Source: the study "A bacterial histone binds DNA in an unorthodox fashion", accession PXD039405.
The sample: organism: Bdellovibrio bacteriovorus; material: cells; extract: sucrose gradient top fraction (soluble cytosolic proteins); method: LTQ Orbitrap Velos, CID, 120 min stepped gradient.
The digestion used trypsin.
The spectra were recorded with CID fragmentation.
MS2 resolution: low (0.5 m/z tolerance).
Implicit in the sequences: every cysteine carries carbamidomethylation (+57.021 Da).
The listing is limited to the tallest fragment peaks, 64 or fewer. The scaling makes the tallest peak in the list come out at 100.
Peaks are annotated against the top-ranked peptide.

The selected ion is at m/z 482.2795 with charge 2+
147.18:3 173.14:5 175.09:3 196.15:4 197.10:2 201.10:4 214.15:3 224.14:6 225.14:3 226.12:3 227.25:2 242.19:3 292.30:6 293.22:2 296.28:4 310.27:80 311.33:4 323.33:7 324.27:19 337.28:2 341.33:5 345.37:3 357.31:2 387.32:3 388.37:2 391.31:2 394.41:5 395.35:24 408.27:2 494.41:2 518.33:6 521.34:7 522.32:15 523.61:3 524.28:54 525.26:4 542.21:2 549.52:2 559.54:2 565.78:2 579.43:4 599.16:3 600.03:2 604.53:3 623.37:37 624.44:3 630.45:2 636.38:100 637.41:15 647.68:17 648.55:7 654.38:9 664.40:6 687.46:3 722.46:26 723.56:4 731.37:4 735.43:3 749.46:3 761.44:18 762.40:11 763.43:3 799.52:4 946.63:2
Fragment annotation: {"y(1)": 147.18, "a(2)": 214.15, "b(2)-H2O": 224.14, "b(2)": 242.19, "y(2)-H2O": 292.30, "y(2)": 310.27, "b(3)-H2O": 323.33, "b(3)-NH3": 324.27, "b(3)": 341.33, "y(3)-NH3": 408.27, "b(5)-H2O": 521.34, "b(5)-NH3": 522.32, "y(4)": 524.28, "y(4) isotope": 525.26, "y(5)": 623.37, "y(5) isotope": 624.44, "b(6)-H2O": 636.38, "b(6)": 654.38, "y(6)": 722.46, "y(6) isotope": 723.56, "b(7)-H2O": 799.52}
Suggested sequence: QLVVVDYK
Chance of being right: 99%
Modifications: none; Molecular formula: C45H74N10O13; Precursor mass error: +0.8 ppm; Backbone bonds with an ion: 5 of 7; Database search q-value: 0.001; From protein: Exonuclease (B9G79_03680, A0A1Z3ND36); Position in protein: 772-779; Organism: Bdellovibrio bacteriovorus; Residues the ladder does not order: Q1-L2, V5-D6